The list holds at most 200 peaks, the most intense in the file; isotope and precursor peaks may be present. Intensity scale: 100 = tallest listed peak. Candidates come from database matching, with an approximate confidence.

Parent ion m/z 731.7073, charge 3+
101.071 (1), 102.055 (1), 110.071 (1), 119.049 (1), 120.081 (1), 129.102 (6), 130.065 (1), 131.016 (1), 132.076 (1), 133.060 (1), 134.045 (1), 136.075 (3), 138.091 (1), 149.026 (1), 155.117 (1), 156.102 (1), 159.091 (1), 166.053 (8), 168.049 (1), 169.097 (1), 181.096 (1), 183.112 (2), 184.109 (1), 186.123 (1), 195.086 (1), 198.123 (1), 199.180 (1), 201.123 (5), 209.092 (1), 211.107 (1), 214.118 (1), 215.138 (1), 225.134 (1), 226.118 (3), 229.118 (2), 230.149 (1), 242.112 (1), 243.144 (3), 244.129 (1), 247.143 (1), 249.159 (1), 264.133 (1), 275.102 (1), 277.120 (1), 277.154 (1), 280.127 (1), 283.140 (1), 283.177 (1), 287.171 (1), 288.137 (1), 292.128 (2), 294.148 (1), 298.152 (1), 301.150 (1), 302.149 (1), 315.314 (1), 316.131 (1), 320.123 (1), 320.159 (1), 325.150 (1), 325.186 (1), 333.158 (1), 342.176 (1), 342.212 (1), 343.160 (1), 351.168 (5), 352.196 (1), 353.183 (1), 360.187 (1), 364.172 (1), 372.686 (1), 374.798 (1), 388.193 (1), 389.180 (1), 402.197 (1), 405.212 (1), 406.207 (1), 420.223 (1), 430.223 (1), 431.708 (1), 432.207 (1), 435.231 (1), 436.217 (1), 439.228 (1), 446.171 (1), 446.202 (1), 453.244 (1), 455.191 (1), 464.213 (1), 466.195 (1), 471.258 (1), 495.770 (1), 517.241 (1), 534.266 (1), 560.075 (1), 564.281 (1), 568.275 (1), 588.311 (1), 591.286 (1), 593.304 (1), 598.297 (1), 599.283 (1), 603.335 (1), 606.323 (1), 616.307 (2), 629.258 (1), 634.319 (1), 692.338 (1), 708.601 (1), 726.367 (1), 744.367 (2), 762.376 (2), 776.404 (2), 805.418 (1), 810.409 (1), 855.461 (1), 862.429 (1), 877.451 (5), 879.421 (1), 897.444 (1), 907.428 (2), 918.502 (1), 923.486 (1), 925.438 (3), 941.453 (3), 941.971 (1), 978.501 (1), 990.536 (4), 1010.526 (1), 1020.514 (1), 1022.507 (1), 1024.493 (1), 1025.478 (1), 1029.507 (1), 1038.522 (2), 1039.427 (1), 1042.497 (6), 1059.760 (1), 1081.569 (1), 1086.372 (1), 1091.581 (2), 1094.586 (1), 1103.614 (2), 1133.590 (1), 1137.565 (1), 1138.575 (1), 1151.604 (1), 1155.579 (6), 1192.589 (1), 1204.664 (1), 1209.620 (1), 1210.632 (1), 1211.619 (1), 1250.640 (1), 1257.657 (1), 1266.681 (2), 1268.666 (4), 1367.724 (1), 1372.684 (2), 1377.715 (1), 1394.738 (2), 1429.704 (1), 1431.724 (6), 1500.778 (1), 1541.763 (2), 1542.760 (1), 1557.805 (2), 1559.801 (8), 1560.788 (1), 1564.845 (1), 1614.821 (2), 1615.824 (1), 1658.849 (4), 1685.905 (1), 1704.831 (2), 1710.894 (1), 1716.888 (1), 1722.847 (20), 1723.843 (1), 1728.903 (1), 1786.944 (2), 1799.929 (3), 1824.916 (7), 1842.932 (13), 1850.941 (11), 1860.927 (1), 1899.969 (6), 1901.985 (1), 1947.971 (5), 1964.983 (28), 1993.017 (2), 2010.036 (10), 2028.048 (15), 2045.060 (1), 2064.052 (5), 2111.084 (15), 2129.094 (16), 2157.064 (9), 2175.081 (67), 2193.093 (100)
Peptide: EVNKYQYLLTGRVYDGKM(ox)
Chance of being right: 99%
Molecular formula: C98H153N25O30S; Mass error: +3.0 ppm; Bond coverage: 15 of 17; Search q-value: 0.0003
Identified fragments:
101.071  immonium Q
102.055  a1
136.075  immonium Y
166.053  y1
186.123  internal GK
201.123  a2
211.107  b2-H2O
214.118  internal VN
215.138  internal LT
229.118  b2
230.149  y2-CH4SO
243.144  internal NK
249.159  internal YL-CO
264.133  internal YQ-CO
277.120  y2-NH3
277.154  internal YL
287.171  y3-CH4SO
292.128  internal YQ
294.148  y2
301.150  internal DGK
325.150  b3-H2O
333.158  y3-H2O
342.212  internal VNK
343.160  b3
351.168  y3
372.686  b6-H2O(2+)
402.197  y4-CH4SO
405.212  internal QYL
406.207  internal NKY
420.223  internal KYQ
453.244  b4-H2O
455.191  internal YQY
464.213  internal YDGK
466.195  y4
471.258  b4
534.266  internal NKYQ
568.275  internal YQYL
606.323  a5
616.307  b5-H2O
629.258  y5
634.319  b5
744.367  b6-H2O
762.376  b6
877.451  y8-CH4SO
897.444  a7
907.428  b7-H2O
925.438  b7
941.453  y8
941.971  b16-NH3(2+)
978.501  y9-CH4SO
1010.526  a8
1020.514  b8-H2O
1024.493  y9-H2O
1025.478  y9-NH3
1038.522  b8
1042.497  y9
1091.581  y10-CH4SO
1133.590  b9-H2O
1137.565  y10-H2O
1151.604  b9
1155.579  y10
1204.664  y11-CH4SO
1268.666  y11
1367.724  y12-CH4SO
1431.724  y12
1541.763  y13-H2O
1542.760  y13-H2O M+1
1564.845  b13
1658.849  y14-CH4SO
1704.831  y14-H2O
1710.894  b14-NH3
1722.847  y14
1723.843  y14 M+1
1786.944  y15-CH4SO
1824.916  b15-H2O
1842.932  b15
1850.941  y15
1899.969  b16
1947.971  y16-NH3
1964.983  y16
2010.036  b17-H2O
2028.048  b17
2064.052  y17
2193.093  parent

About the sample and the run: The sample is from Bos taurus. Protease treatment was omitted before the peptides were measured.